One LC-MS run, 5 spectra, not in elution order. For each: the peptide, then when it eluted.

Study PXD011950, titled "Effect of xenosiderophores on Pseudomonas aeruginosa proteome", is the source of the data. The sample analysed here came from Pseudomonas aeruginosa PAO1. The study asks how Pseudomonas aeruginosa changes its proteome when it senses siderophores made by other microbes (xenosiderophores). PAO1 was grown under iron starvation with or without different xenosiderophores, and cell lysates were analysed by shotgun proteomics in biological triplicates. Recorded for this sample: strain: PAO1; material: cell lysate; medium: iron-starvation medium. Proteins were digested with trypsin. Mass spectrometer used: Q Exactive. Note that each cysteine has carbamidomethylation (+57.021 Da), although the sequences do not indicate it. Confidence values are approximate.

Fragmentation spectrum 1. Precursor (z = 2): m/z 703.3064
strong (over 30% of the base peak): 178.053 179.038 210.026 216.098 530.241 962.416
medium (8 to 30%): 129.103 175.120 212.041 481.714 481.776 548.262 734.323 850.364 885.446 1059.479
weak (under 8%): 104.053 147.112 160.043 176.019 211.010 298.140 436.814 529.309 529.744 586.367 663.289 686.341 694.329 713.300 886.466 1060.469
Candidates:
#1 TNMPPMAN(+0.98)GGMQR - high, 99%
Fragment assignments:
m/z 104.053: immonium M
m/z 175.120: y1
m/z 216.098: b2
m/z 481.714: y9^2
m/z 530.241: y10^2
m/z 548.262: y5
m/z 663.289: y6
m/z 734.323: y7
m/z 962.416: y9
m/z 1059.479: y10
RT: 64.3 min

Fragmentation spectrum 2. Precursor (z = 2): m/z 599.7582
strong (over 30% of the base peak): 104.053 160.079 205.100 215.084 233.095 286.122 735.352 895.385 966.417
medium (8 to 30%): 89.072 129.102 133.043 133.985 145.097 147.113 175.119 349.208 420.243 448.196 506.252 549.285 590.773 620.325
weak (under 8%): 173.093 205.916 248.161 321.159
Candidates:
#1 MTACN(+0.98)AEATTK - high, 99%
Fragment assignments:
m/z 104.053: immonium M
m/z 129.102: y1-H2O
m/z 133.043: immonium C(cam)
m/z 145.097: int. TA-CO
m/z 147.113: y1
m/z 173.093: int. TA
m/z 205.100: a2
m/z 215.084: b2-H2O
m/z 233.095: b2
m/z 248.161: y2
m/z 286.122: b3-H2O
m/z 349.208: y3
m/z 420.243: y4
m/z 448.196: y8^2
m/z 549.285: y5
m/z 620.325: y6
m/z 735.352: y7
m/z 895.385: y8
m/z 966.417: y9
RT: 32.8 min

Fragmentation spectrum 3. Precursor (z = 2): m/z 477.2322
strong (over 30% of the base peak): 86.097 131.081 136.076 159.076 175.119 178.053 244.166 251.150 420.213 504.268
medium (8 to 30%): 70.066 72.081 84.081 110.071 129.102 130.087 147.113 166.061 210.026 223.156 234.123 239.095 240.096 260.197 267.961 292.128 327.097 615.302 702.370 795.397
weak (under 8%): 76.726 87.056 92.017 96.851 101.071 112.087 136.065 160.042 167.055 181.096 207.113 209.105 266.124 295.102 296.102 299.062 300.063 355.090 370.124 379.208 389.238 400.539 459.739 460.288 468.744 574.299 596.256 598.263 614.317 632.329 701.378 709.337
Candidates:
#1 SAYQN(+0.98)EIK - high, 99%
Fragment assignments:
m/z 84.081: immonium K-NH3
m/z 86.097: immonium L/I
m/z 101.071: immonium Q
m/z 129.102: y1-H2O
m/z 130.087: y1-NH3
m/z 131.081: a2
m/z 136.076: immonium Y
m/z 147.113: y1
m/z 159.076: b2
m/z 260.197: y2
m/z 389.238: y3
m/z 504.268: y4
m/z 614.317: y5-H2O
m/z 615.302: y5-NH3
m/z 632.329: y5
m/z 795.397: y6
RT: 41.1 min

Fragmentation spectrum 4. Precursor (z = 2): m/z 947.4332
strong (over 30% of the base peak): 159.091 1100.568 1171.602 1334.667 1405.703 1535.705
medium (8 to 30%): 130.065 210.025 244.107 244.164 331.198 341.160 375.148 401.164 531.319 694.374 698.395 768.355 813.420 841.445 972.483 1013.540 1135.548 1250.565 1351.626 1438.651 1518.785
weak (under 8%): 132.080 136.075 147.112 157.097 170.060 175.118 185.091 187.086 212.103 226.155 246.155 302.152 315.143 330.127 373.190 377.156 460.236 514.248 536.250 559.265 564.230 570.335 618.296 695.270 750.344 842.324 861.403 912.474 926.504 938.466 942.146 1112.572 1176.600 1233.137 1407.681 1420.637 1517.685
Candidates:
#1 ATWPSTDYMFYSISPK - fairly high, 90%
Fragment assignments:
m/z 136.075: immonium Y
m/z 147.112: y1
m/z 157.097: int. PS-CO
m/z 159.091: immonium W
m/z 185.091: int. PS
m/z 226.155: y2-H2O
m/z 244.164: y2
m/z 331.198: y3
m/z 341.160: b3-H2O
m/z 401.164: int. PSTD
m/z 531.319: y5
m/z 559.265: y9-H2O^2
m/z 564.230: int. PSTDY
m/z 694.374: y6
m/z 695.270: int. PSTDYM
m/z 768.355: y13^2
m/z 841.445: y7
m/z 861.403: y14^2
m/z 972.483: y8
m/z 1135.548: y9
m/z 1250.565: y10
m/z 1351.626: y11
m/z 1420.637: y12-H2O
m/z 1438.651: y12
m/z 1517.685: y13-H2O
m/z 1535.705: y13
RT: 119.6 min

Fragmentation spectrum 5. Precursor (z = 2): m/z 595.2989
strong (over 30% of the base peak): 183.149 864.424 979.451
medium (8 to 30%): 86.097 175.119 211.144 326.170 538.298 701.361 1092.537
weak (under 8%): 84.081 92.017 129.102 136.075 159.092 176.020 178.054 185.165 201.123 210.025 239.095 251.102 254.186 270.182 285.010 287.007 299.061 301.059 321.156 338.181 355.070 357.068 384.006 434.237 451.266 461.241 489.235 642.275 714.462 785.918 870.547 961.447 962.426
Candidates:
#1 PIDYYSLYR - high, 99%
Fragment assignments:
m/z 86.097: immonium L/I
m/z 136.075: immonium Y
m/z 175.119: y1
m/z 183.149: a2
m/z 201.123: int. SL
m/z 211.144: b2
m/z 251.102: int. YS
m/z 321.156: y2-NH3
m/z 326.170: b3
m/z 338.181: y2
m/z 434.237: y3-NH3
m/z 451.266: y3
m/z 461.241: a4
m/z 489.235: b4
m/z 538.298: y4
m/z 701.361: y5
m/z 864.424: y6
m/z 961.447: y7-H2O
m/z 962.426: y7-NH3
m/z 979.451: y7
m/z 1092.537: y8
RT: 96.4 min